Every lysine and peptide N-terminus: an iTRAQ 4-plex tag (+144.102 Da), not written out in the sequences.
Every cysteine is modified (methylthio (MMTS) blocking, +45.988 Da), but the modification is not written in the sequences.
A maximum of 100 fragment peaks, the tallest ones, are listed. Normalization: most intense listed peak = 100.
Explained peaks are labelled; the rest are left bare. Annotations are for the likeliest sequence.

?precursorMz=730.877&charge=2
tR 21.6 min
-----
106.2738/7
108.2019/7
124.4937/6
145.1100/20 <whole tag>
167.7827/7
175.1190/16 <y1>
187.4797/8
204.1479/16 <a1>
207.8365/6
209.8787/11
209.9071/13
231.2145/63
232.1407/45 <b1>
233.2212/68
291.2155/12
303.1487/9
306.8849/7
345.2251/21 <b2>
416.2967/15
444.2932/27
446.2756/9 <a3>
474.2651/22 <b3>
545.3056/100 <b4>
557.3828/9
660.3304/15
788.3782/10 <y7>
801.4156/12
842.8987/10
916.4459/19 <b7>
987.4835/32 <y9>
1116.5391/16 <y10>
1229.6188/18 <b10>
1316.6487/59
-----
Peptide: SLEAQENLAEGR
P(correct): 99%
Competing matches: n/a
Mods: only the fixed ones | Chemical formula: C57[13C]3H101N18[15N]O23 | Monoisotopic mass: 1459.7389 Da | Bonds covered: 8 of 11 | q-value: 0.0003 | From protein: Em protein (EM, P04568) | Residues: 30-41 | Protein's organism: Triticum aestivum | Neutral mass: 1459.739 Da | Order not fixed by the main ion series: E6-N7, L8-E10

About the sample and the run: Organisms in this study: Triticum aestivum and Triticum turgidum subsp. durum. Sample conditions: material: wholemeal flour (grain); extract: total extractable protein (50% 1-propanol, Tris-HCl, DTT), tryptic peptides; itraq mix: control cultivar (114, 116) and ATI-silenced line (115, 117). Digest: trypsin. The instrument used was Q Exactive HF.